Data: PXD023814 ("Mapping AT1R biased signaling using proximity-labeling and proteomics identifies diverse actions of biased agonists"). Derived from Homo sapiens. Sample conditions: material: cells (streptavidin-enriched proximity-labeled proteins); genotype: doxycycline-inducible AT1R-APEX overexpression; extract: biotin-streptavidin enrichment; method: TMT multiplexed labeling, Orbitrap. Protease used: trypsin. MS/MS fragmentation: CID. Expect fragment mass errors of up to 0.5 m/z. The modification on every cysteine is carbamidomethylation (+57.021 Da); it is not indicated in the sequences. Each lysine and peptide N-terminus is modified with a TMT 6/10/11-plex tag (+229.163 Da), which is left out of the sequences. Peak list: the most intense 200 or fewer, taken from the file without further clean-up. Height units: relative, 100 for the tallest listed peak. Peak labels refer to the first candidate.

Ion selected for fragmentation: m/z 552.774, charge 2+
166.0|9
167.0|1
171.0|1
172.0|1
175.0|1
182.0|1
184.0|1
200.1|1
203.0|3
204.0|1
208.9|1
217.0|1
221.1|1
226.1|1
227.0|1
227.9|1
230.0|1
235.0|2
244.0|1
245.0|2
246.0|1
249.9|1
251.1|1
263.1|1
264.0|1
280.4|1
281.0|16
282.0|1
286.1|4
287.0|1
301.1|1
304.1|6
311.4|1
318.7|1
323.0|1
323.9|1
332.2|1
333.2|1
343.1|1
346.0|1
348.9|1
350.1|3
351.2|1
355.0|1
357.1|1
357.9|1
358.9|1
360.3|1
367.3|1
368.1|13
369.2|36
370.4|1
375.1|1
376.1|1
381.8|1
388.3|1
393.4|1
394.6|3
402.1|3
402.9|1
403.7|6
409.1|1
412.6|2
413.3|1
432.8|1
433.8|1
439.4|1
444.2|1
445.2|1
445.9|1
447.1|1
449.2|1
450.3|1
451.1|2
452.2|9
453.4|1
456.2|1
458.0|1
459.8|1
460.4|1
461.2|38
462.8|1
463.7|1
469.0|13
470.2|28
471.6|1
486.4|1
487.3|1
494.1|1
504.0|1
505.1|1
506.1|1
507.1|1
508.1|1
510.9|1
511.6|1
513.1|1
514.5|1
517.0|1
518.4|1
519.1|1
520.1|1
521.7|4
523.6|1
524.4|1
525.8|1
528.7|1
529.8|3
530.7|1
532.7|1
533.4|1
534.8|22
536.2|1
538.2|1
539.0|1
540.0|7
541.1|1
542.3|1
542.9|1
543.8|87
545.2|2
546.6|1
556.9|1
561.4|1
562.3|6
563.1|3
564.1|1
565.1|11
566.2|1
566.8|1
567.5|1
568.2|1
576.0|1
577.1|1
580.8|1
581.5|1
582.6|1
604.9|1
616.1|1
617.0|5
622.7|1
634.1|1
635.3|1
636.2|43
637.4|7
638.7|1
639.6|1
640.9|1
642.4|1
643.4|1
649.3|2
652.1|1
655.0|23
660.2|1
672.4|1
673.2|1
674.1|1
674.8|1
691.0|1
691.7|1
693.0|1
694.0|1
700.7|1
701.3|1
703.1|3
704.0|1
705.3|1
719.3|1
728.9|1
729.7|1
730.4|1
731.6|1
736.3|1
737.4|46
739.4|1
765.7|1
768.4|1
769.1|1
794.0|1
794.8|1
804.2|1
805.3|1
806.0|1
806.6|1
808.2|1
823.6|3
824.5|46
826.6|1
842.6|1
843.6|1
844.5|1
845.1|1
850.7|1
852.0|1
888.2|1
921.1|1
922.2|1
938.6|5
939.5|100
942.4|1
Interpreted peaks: y(1) +F (166.0), y(2) +D (281.0), y(3) +S (368.1), y(4) +T (469.0), y(5) +A (540.0), y(6) +Y (703.1), b(2) +AT (402.1), b(3) +Y (565.1), b(4) +A (636.2), b(5) +T (737.4), b(6) +S (824.5), b(7) +D (939.5), y(3)-H2O (350.1), y(4)-H2O (451.1), p-H2O^2 (543.8), y(3)-H2O M+1 (351.2), b(2) M+1 (402.9), y(5) M+1 (541.1), b(3) M+1 (566.2), y(6) M+1 (704.0)
Best match: ATYATSDF
ID confidence: firm
PTMs: only the fixed ones; Elemental formula: C47[13C]4H74N9[15N]O17; Calculated monoisotopic mass: 1103.5338 Da; Matched intensity: 58%; Backbone bonds with an ion: 6 of 7; Source protein: Protease 1 (P15636); Location: 312-319; Protein's organism: Achromobacter lyticus; Termini: one end was not made by the enzyme; Order not fixed by the main ion series: A1-T2